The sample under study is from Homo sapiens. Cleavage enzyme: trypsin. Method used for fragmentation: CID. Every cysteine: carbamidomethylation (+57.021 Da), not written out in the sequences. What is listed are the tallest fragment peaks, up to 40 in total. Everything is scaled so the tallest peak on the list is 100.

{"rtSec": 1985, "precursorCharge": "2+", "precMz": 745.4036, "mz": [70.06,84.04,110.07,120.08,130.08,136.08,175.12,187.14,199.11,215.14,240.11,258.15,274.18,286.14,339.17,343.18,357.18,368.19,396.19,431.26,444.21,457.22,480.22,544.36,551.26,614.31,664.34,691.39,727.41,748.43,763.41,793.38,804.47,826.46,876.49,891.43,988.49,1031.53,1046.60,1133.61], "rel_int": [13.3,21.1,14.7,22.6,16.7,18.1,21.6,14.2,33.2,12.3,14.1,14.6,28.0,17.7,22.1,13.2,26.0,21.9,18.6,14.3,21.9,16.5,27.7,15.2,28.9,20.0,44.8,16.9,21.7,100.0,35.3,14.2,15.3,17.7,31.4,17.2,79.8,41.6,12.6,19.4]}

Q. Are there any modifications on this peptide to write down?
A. Yes, the peptide carries oxidation on M14.

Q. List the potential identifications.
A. TPSASGLLVLASAM(+15.99)R, 0.99

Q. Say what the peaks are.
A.
70.06 → Imm-P
175.12 → y1
199.11 → b2
258.15 → a3
286.14 → b3
339.17 → b4-18
444.21 → b5
480.22 → y4
551.26 → y5
614.31 → b7
664.34 → y6
727.41 → b8
763.41 → y7
826.46 → b9
876.49 → y8
1046.60 → y10
1133.61 → y11

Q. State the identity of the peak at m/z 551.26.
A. Peak m/z 551.26 -> y5: the last 5 residues (ASAMR), charge 1+.